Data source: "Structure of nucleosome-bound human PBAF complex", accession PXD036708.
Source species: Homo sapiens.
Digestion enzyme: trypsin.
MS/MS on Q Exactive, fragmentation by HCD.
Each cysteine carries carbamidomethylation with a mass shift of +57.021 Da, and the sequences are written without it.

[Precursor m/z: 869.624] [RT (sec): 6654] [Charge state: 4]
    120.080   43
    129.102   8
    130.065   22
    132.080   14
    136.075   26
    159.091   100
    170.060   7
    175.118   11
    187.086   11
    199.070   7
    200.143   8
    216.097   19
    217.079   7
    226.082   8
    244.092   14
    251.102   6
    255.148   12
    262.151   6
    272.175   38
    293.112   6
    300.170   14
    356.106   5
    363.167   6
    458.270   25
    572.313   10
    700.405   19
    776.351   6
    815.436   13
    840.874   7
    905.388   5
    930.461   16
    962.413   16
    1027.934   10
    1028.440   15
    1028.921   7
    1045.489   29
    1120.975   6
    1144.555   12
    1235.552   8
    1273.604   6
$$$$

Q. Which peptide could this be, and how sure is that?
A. WILDTDTFNEWMNEEDYEVN(deam)DDKNPVSR
Estimated probability: 99%
Competing matches: -

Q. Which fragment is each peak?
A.
- 120.080: immonium F
- 136.075: immonium Y
- 159.091: immonium W
- 175.118: y1
- 216.097: int. NE-CO
- 226.082: int. NE-H2O
- 244.092: int. NE
- 262.151: y2
- 272.175: a2
- 293.112: int. YE
- 300.170: b2
- 363.167: int. TFN
- 458.270: y4
- 572.313: y5
- 700.405: y6
- 776.351: y13(2+)
- 815.436: y7
- 840.874: y14(2+)
- 905.388: y15(2+)
- 930.461: y8
- 962.413: y16(2+)
- 1027.934: y17(2+)
- 1028.440: y17(2+) M+1
- 1045.489: y9
- 1120.975: y18(2+)
- 1144.555: y10
- 1235.552: b10
- 1273.604: y11

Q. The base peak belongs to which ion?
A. The ion immonium W gives the peak at m/z 159.091; it corresponds to the immonium ion of tryptophan.

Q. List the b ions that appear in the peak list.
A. b2 and b10.

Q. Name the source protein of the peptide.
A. SWI/SNF complex subunit SMARCC2 (SMARCC2, Q8TAQ2), residues 241 to 268.